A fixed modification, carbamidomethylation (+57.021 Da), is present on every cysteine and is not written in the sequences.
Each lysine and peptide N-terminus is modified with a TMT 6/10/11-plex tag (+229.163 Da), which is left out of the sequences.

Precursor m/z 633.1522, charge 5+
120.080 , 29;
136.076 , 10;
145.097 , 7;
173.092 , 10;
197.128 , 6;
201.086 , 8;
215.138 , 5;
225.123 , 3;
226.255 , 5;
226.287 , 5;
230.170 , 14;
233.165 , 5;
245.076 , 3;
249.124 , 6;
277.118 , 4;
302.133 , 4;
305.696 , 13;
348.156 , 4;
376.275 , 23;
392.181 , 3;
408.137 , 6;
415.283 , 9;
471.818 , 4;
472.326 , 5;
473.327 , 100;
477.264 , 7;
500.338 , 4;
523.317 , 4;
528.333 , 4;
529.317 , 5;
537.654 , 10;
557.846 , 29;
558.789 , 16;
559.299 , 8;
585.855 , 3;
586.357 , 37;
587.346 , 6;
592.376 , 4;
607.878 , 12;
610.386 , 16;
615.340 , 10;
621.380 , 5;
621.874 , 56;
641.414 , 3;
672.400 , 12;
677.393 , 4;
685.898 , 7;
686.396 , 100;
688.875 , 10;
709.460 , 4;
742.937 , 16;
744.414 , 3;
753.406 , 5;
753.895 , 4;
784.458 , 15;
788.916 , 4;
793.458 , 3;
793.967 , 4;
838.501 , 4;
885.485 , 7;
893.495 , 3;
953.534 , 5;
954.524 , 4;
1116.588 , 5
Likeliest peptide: KIEIGDGAELTAEFLYDEVHPK
Certainty: almost certain
Alternatives: nothing close
Formula: C136[13C]12H232N29[15N]3O43
Precursor error: -0.6 ppm
Explained intensity: 83%
Bond coverage: 19 of 21
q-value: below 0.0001
Protein: Twinfilin-2 (TWF2, Q6IBS0)
Location: 294-315
Taxon: Homo sapiens
Residues the ladder does not order: K1-E3
Labelled peaks: 376.275 -> y1, 473.327 -> y2, 610.386 -> y3, 305.696 -> y3++, 709.460 -> y4, 838.501 -> y5, 953.534 -> y6, 477.264 -> y6++, 1116.588 -> y7, 558.789 -> y7++, 615.340 -> y8++, 688.875 -> y9++, 753.406 -> y10++, 788.916 -> y11++, 415.283 -> b3++, 471.818 -> b4++, 500.338 -> b5++, 557.846 -> b6++, 586.357 -> b7++, 621.874 -> b8++, 686.396 -> b9++, 742.937 -> b10++, 793.458 -> b11++, 893.495 -> b13++, 592.376 -> y3-H2O, 677.393 -> b9-H2O++, 784.458 -> b11-H2O++, 145.097 -> internal-TA-CO, 173.092 -> internal-TA, 197.128 -> internal-LT-H2O, 201.086 -> internal-AE, 215.138 -> internal-LT, 245.076 -> internal-DE, 249.124 -> internal-EF-CO, 277.118 -> internal-EF, 302.133 -> internal-TAE, 348.156 -> internal-AEF, 392.181 -> internal-LYD, 408.137 -> internal-YDE, 120.080 -> F immonium, 136.076 -> Y immonium, 230.170 -> intact tag

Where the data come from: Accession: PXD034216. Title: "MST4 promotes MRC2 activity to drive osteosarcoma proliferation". Source species: Homo sapiens. Recorded for this sample: strain: SaOS-2; material: osteosarcoma cells; tmt mix: MST4 overexpression and empty vector control, three replicates each. Peptides were generated by digestion with trypsin. Mass spectrometer Orbitrap Fusion, fragmentation HCD.